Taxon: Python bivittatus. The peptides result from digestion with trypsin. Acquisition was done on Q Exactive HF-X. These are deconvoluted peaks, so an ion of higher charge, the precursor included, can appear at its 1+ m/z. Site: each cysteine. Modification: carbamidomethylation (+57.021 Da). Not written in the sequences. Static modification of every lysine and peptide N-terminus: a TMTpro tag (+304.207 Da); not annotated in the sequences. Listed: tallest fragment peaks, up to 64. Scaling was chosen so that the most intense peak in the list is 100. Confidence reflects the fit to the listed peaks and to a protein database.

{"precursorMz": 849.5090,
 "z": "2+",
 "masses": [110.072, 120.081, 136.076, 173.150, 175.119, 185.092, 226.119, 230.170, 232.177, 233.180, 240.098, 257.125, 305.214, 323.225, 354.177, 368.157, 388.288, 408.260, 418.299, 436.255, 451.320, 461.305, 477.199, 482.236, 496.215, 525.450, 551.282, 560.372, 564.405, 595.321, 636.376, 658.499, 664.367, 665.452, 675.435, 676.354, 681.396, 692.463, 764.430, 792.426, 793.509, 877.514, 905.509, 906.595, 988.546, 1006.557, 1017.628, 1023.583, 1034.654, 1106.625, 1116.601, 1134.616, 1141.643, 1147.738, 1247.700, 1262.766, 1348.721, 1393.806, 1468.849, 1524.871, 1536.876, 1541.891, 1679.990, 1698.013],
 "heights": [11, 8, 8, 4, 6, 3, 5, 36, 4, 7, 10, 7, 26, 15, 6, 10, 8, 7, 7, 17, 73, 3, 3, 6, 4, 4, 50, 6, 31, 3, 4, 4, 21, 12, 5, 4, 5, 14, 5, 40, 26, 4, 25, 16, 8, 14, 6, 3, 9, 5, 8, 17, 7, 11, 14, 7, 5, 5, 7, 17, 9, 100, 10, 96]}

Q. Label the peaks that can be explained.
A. 305.214 whole tag | 408.260 a1 | 436.255 b1 | 451.320 y1 | 551.282 b2 | 564.405 y2 | 636.376 a3 | 664.367 b3 | 675.435 y3-NH3 | 692.463 y3 | 764.430 a4 | 792.426 b4 | 793.509 y4 | 877.514 a5 | 905.509 b5 | 906.595 y5 | 988.546 b6-H2O | 1006.557 b6 | 1017.628 y6-NH3 | 1034.654 y6 | 1106.625 a7 | 1116.601 b7-H2O | 1134.616 b7 | 1147.738 y7 | 1247.700 b8 | 1262.766 y8 | 1698.013 precursor

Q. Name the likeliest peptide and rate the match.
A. MDIQLTQLK
ID confidence: high, 99%

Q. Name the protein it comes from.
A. Vacuolar protein sorting-associated protein 13C (VPS13C, A0A9F5N3C1), residues 1297 to 1305.

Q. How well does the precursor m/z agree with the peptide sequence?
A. Calculated m/z: 849.5094; error: -0.5 ppm.

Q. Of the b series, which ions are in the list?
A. b1, b2, b3, b4, b5, b6, b7 and b8.